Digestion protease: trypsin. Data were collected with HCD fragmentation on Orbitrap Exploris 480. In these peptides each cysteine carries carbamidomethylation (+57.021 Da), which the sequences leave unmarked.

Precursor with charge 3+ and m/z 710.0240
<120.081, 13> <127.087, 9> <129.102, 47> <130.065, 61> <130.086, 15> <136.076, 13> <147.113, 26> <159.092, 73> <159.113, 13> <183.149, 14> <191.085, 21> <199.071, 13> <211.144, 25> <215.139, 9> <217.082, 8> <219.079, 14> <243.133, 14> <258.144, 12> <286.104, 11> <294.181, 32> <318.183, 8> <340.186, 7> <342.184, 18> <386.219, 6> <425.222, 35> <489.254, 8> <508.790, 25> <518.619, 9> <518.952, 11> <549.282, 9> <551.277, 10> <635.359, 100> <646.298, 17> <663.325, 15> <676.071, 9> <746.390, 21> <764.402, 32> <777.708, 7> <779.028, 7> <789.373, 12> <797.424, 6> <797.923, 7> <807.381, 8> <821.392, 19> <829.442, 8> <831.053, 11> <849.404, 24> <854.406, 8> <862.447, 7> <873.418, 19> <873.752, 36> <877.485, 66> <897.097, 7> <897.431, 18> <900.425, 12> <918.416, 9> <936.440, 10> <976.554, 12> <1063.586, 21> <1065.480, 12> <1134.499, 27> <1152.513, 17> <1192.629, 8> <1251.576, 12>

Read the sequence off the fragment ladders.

From precursor m/z 710.0240 and charge 3+, the neutral mass comes to 2127.050 Da.

y ladder, starting at 19.018 for water plus a proton, read from the C-terminus:
y1 147.113: +128.095 = K
y2 294.181: +147.068 = F
y3 425.222: +131.041 = M
y5 635.359: +210.137 = possibly L/I + P
y6 764.402: +129.043 = E
y7 877.485: +113.083 = L/I
y8 976.554: +99.069 = V
y9 1063.586: +87.032 = S
y10 1192.629: +129.043 = E
Final y -> MH+: 935.43 = a gap, not read here

b series | from N-terminus | start H+ (1.007):
b 386.219: +385.212 = a gap, not read here
b 549.282: +163.063 = Y
b 663.325: +114.043 = N
b 849.404: +186.079 = W
b 936.440: +87.036 = S
b 1065.480: +129.040 = E
b 1152.513: +87.033 = S
b 1251.576: +99.063 = V

Sequence with mass gaps: (385.212 Da)YNWSESVLE(210.137 Da)MFK. L stands for leucine or isoleucine, which have the same mass.

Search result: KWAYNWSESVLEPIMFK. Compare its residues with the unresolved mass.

KWA accounts for the 385.212 gap (calc. 385.211).
PI accounts for the 210.137 gap (calc. 210.137).
Calculated mass 2127.050 Da; observed 2127.050 Da.

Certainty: 99%
Marked peaks:
120.08  immonium F
129.10  y1-H2O
130.09  y1-NH3
136.08  immonium Y
147.11  y1
159.09  immonium W
183.15  internal PI-CO
199.07  internal SE-H2O
211.14  internal PI
215.14  internal LE-CO
217.08  internal SE
243.13  internal LE
294.18  y2
318.18  y5^2+
340.19  internal LEP
342.18  internal PIM
386.22  b3
425.22  y3
489.25  internal PIMF
549.28  b4
635.36  y5
646.30  b5-NH3
663.33  b5
746.39  y6-H2O
764.40  y6
849.40  b6
877.49  y7
936.44  b7
976.55  y8
1063.59  y9
1065.48  b8
1134.50  b9-H2O
1152.51  b9
1192.63  y10
1251.58  b10